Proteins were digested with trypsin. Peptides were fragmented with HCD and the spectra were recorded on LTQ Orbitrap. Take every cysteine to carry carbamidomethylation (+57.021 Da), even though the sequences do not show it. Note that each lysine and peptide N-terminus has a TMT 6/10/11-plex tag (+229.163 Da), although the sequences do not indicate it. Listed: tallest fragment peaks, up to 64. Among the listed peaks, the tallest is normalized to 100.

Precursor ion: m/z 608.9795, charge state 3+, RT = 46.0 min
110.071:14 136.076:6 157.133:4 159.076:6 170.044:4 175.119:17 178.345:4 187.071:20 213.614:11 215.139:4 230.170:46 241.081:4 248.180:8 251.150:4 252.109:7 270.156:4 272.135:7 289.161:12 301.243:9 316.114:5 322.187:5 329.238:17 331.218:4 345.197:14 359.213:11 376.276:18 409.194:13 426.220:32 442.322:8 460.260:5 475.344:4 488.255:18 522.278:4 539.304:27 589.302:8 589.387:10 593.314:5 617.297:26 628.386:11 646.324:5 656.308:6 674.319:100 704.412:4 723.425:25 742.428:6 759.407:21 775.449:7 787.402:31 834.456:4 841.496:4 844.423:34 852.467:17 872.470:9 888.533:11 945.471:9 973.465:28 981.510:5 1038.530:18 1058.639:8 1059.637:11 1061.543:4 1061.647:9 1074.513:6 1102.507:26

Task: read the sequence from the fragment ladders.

Precursor (3+) at m/z 608.9795: neutral mass 1823.917 Da.

From a start of water plus a proton (19.018), the y ions read from the C-terminal end:
y1 175.119: +156.101 = R
y2 289.161: +114.042 = N
y3 426.220: +137.059 = H
y4 539.304: +113.084 = L/I
y6 723.425: +184.121 = possibly A + L/I (order not shown)
y7 852.467: +129.042 = E
y8 981.510: +129.043 = E
y9 1038.530: +57.020 = G
Spacing between the final y ion and MH+: 786.39 = an unassigned stretch

b ladder as read from the N-terminus, with a proton (1.007) as the base:
b1 359.213: +358.206 = E with the terminal +229.16
b2 488.255: +129.042 = E
b3 617.297: +129.042 = E
b4 674.319: +57.022 = G
b5 787.402: +113.083 = L/I
b6 844.423: +57.021 = G
b7 973.465: +129.042 = E
b8 1102.507: +129.042 = E

These singly charged ions give only part of the sequence: EEEGLGEE<184.121>LHNR. Read L as L or I.

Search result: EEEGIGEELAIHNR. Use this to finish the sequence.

LA weighs 184.121, for the gap of 184.121.
Total: 1823.922 Da calculated, 1823.917 Da from the precursor.

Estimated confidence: firm
Peak identities:
175.119: y1
289.161: y2
426.220: y3
213.614: y3 2+
539.304: y4
270.156: y4 2+
723.425: y6
852.467: y7
981.510: y8
1038.530: y9
359.213: b1
488.255: b2
617.297: b3
674.319: b4
787.402: b5
844.423: b6
973.465: b7
1102.507: b8
272.135: y2-NH3
409.194: y3-NH3
522.278: y4-NH3
593.314: y5-NH3
834.456: y7-H2O
656.308: b4-H2O
331.218: a1
460.260: a2
589.302: a3
646.324: a4
759.407: a5
945.471: a7
1074.513: a8
159.076: internal EG-CO
187.071: internal EG
251.150: internal IH
252.109: internal HN
316.114: internal EEG
322.187: internal AIH
110.071: imm. H
230.170: intact tag